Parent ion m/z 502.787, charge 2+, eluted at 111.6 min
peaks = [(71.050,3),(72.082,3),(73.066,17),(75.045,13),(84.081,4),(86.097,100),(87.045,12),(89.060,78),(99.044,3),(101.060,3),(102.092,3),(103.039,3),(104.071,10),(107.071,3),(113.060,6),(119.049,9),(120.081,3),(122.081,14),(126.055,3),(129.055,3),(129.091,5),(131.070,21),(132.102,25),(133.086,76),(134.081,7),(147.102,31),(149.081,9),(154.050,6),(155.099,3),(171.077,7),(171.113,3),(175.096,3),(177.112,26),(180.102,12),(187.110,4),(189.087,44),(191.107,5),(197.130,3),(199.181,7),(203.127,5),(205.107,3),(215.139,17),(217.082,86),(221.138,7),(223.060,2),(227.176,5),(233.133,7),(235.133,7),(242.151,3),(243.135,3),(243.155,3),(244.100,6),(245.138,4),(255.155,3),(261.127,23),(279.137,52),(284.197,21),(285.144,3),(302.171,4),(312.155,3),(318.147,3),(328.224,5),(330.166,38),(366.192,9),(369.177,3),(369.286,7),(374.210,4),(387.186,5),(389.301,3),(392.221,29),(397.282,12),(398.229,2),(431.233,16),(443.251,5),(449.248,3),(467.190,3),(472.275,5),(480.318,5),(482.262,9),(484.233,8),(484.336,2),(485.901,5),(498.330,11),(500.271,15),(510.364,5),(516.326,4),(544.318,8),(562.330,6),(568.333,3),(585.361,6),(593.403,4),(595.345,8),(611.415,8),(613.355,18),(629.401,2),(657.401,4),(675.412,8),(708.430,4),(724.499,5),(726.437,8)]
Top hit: SEIIGLLM[Oxidation]L
Confidence: 99%
Elemental formula: C45H81N9O14S | Monoisotopic mass: 1003.5624 Da | Matched intensity: 51% | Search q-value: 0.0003 | Protein: Fanconi anemia group I protein (FANCI, Q9NVI1) | Protein positions: 87-95
Identified fragments: {"132.102": "y1", "279.137": "y2", "392.221": "y3", "562.330": "y5", "675.412": "y6", "217.082": "b2", "330.166": "b3", "443.251": "b4", "500.271": "b5", "613.355": "b6", "726.437": "b7", "215.139": "y2-CH4SO", "261.127": "y2-H2O", "328.224": "y3-CH4SO", "374.210": "y3-H2O", "498.330": "y5-CH4SO", "611.415": "y6-CH4SO", "724.499": "y7-CH4SO", "312.155": "b3-H2O", "482.262": "b5-H2O", "595.345": "b6-H2O", "708.430": "b7-H2O", "189.087": "a2", "302.171": "a3", "472.275": "a5", "585.361": "a6", "284.197": "int IIG", "397.282": "int IIGL", "431.233": "int GLLM[Oxidation]", "86.097": "L/I immonium"}

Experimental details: Derived from Homo sapiens. Recorded for this sample: strain: HMy2.C1R transfected with HLA-B*40:02; material: B lymphoblastoid cells; extract: HLA class I-bound peptides (W6/32 immunoaffinity, acid elution). Sample preparation did not include digestion with a protease. MS/MS on Q Exactive, fragmentation by HCD.